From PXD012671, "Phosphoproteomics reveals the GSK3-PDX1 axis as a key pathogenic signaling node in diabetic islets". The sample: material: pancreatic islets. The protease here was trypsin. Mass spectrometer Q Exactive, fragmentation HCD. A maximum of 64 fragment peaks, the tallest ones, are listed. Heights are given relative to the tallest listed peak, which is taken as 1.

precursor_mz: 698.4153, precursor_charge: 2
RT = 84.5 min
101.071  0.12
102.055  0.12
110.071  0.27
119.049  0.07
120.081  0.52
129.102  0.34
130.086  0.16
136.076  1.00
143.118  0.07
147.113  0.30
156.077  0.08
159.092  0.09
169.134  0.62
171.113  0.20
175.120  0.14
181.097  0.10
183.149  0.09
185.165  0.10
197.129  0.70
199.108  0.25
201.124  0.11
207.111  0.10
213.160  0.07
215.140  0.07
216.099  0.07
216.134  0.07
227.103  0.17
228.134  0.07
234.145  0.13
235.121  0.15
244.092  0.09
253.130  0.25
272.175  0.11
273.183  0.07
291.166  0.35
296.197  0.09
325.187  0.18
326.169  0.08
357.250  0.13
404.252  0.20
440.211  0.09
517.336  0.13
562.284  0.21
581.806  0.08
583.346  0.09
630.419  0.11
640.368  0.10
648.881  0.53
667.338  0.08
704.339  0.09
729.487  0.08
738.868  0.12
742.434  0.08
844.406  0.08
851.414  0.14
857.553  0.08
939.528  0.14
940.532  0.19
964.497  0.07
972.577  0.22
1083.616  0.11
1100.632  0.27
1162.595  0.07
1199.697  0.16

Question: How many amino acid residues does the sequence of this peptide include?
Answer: 13 residues.

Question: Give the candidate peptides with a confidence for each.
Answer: VPVQDQVLLLGSK
Conf.: very high, 99%

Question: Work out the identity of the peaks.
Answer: 101.07 -> immonium Q, 129.10 -> y1-18, 130.09 -> y1-17, 147.11 -> y1, 169.13 -> a2, 197.13 -> b2, 216.13 -> y2-18, 234.15 -> y2, 291.17 -> y3, 296.20 -> b3, 325.19 -> internal PVQ, 404.25 -> y4, 440.21 -> internal PVQD, 517.34 -> y5, 630.42 -> y6, 640.37 -> y12-17^2+, 648.88 -> y12^2+, 667.34 -> b6, 729.49 -> y7, 857.55 -> y8, 972.58 -> y9, 1100.63 -> y10, 1199.70 -> y11